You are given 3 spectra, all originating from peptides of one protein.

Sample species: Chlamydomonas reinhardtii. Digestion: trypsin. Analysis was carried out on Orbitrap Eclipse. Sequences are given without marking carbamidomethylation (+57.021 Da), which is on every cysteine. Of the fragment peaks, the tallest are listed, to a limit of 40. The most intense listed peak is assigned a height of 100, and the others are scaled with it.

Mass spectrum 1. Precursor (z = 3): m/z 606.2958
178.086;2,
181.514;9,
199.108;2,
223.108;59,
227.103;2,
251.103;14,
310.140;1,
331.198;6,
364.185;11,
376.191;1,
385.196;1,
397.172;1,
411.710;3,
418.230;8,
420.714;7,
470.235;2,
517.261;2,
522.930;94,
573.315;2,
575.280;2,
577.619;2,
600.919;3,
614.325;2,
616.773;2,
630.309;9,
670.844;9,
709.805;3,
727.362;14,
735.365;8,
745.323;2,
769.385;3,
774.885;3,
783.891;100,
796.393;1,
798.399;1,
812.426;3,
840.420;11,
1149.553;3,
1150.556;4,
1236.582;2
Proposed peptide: SYPESRPTTAPPDSPSK, 99%
Annotated peaks:
m/z 331.198: y3 +PSK
m/z 418.230: y4 +S
m/z 630.309: y6 +PD
m/z 727.362: y7 +P
m/z 364.185: y7²⁺
m/z 798.399: y8 +A
m/z 670.844: y13²⁺
m/z 735.365: y14²⁺ +E
m/z 783.891: y15²⁺ +P
m/z 522.930: y15³⁺
m/z 251.103: b2 +SY
m/z 774.885: y15-H2O²⁺
m/z 223.108: a2
m/z 199.108: int(PT)
m/z 227.103: int(PE)
m/z 310.140: int(PPD)
m/z 397.172: int(PPDS)
m/z 470.235: int(PESR)

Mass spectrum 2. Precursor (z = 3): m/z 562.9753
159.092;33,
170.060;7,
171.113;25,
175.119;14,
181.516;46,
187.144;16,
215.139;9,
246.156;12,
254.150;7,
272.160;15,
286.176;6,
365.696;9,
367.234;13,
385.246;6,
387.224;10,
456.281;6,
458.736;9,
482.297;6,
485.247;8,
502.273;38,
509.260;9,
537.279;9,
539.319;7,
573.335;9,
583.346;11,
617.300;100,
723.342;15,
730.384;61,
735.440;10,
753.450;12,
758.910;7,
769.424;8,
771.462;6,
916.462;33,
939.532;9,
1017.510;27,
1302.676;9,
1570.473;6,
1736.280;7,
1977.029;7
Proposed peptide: AVTLATLTWLDQQAR, 99%
Annotated peaks:
m/z 175.119: y1 +R
m/z 246.156: y2 +A
m/z 502.273: y4 +QQ
m/z 617.300: y5 +D
m/z 730.384: y6 +L
m/z 365.696: y6²⁺
m/z 916.462: y7 +W
m/z 458.736: y7²⁺
m/z 1017.510: y8 +T
m/z 509.260: y8²⁺
m/z 1302.676: y11 +ATL
m/z 758.910: y13²⁺ +TL
m/z 171.113: b2 +AV
m/z 272.160: b3 +T
m/z 385.246: b4 +L
m/z 456.281: b5 +A
m/z 771.462: b8 +TLT
m/z 485.247: y4-NH3
m/z 254.150: b3-H2O
m/z 367.234: b4-H2O
m/z 539.319: b6-H2O
m/z 753.450: b8-H2O
m/z 939.532: b9-H2O
m/z 187.144: int(TL-CO)
m/z 215.139: int(TL)
m/z 286.176: int(TLA)
m/z 387.224: int(TLAT)
m/z 159.092: imm. W

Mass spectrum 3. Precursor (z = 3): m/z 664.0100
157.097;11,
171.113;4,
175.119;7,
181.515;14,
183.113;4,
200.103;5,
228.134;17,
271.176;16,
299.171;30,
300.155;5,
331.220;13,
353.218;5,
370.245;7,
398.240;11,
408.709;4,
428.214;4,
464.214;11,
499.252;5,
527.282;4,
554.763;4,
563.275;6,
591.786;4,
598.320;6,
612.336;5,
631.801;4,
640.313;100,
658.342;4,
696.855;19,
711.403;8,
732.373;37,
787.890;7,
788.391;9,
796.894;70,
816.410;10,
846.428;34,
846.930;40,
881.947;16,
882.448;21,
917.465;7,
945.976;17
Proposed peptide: VGAAVEALPGPPDWSPDRR, 99%
Annotated peaks:
m/z 175.119: y1 +R
m/z 331.220: y2 +R
m/z 816.410: y6
m/z 408.709: y6²⁺
m/z 563.275: y9²⁺ +PPD
m/z 591.786: y10²⁺ +G
m/z 640.313: y11²⁺ +P
m/z 696.855: y12²⁺ +L
m/z 732.373: y13²⁺ +A
m/z 796.894: y14²⁺ +E
m/z 846.428: y15²⁺ +V
m/z 881.947: y16²⁺ +A
m/z 917.465: y17²⁺ +A
m/z 945.976: y18²⁺ +G
m/z 157.097: b2 +VG
m/z 228.134: b3 +A
m/z 299.171: b4 +A
m/z 398.240: b5 +V
m/z 527.282: b6 +E
m/z 598.320: b7 +A
m/z 711.403: b8 +L
m/z 554.763: y9-NH3²⁺
m/z 631.801: y11-NH3²⁺
m/z 787.890: y14-H2O²⁺
m/z 271.176: a4
m/z 370.245: a5
m/z 171.113: int(AV)
m/z 200.103: int(GAA)
m/z 300.155: int(AVE)
m/z 464.214: int(PGPPD)
m/z 788.391: y14-H2O²⁺ M+1
m/z 846.930: y15²⁺ M+1
m/z 882.448: y16²⁺ M+1

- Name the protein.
  Uncharacterized protein (CHLRE_12g511300v5, A0A2K3D2J5).

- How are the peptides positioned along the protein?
  SYPESRPTTAPPDSPSK (67-83), AVTLATLTWLDQQAR (215-229), VGAAVEALPGPPDWSPDRR (312-330).

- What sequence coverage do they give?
  10% of the protein: 51 of 486 residues.